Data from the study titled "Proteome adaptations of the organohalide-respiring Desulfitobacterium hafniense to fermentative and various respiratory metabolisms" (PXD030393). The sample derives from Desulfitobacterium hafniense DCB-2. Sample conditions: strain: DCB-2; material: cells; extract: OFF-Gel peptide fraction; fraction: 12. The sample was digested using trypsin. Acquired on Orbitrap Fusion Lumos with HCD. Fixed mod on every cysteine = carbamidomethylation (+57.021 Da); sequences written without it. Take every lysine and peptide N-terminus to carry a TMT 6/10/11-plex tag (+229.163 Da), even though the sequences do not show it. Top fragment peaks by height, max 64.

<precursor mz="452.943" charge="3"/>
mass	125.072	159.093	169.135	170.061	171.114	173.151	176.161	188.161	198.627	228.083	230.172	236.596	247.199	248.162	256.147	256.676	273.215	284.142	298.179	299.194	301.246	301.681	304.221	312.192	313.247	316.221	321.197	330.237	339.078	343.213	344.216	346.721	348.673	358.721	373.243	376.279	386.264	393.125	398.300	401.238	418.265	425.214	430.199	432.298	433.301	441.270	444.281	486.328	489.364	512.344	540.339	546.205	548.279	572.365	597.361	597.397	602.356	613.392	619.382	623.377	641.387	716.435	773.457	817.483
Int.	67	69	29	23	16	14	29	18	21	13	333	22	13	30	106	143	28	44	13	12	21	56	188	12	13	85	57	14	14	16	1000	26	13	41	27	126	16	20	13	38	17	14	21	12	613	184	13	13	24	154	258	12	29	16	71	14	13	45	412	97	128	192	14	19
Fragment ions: {"159.093": "immonium W", "230.172": "whole tag", "256.147": "internal PW-CO", "284.142": "internal PW", "298.179": "internal PVT", "301.681": "y3-NH3(2+)", "316.221": "a1", "344.216": "b1", "358.721": "y4(2+)", "376.279": "y1", "433.301": "y2", "441.270": "b2", "512.344": "a3", "540.339": "b3", "602.356": "y3-NH3", "613.392": "a4", "619.382": "y3", "623.377": "b4-H2O", "641.387": "b4", "716.435": "y4", "817.483": "y5"}
Leading candidate: NPVTPWGK
Confidence: high
Modified residues: only the fixed ones
Explained intensity: 76%
Bonds covered: 7 of 7
From protein: Large ribosomal subunit protein uL2 (rplB, B8G1W9)
Order not shown by the fragments: none